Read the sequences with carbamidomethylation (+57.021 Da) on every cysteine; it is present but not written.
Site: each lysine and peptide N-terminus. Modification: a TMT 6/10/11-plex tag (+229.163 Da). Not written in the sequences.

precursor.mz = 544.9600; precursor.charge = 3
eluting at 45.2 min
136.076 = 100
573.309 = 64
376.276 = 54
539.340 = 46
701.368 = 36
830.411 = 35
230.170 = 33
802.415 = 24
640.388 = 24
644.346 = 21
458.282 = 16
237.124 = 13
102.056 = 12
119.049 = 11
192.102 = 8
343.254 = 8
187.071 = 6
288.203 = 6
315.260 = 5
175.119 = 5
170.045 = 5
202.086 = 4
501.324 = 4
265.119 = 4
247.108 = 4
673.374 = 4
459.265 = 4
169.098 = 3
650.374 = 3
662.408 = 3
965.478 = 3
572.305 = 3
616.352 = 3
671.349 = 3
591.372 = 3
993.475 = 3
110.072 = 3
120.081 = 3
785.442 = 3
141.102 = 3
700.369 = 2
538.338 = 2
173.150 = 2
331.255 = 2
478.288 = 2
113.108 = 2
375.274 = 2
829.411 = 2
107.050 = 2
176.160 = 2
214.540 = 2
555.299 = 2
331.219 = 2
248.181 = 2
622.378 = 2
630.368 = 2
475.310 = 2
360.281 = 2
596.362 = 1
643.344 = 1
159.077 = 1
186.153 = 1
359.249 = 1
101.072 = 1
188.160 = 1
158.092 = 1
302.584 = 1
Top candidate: LDDAGEYTYK
Assignment confidence: 99%
Mods: only the fixed ones; Formula: C68[13C]8H115N13[15N]2O24; Monoisotopic mass: 1631.8448 Da; Matched intensity: 82%; Cleavages seen: 9 of 9; Protein's organism: Mus musculus
Peak identities:
- imm. E, 102.056
- imm. Y, 136.076
- int DA-CO, 159.077
- int DA, 187.071
- intact tag, 230.170
- int YT-CO, 237.124
- int YT-H2O, 247.108
- int YT, 265.119
- a_1, 315.260
- b_1, 343.254
- y_1-NH3, 359.249
- y_1, 376.276
- b_2, 458.282
- y_2, 539.340
- b_3-H2O, 555.299
- b_3, 573.309
- a_4, 616.352
- y_3-H2O, 622.378
- y_3, 640.388
- b_4, 644.346
- a_5, 673.374
- b_5, 701.368
- y_4-H2O, 785.442
- a_6, 802.415
- b_6, 830.411
- a_7, 965.478
- b_7, 993.475

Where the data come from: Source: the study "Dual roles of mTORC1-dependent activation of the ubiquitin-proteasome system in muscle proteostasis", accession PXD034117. Source organism: Mus musculus. Sample details: material: skeletal muscle. Enzyme: trypsin. Acquisition was done on Q Exactive HF.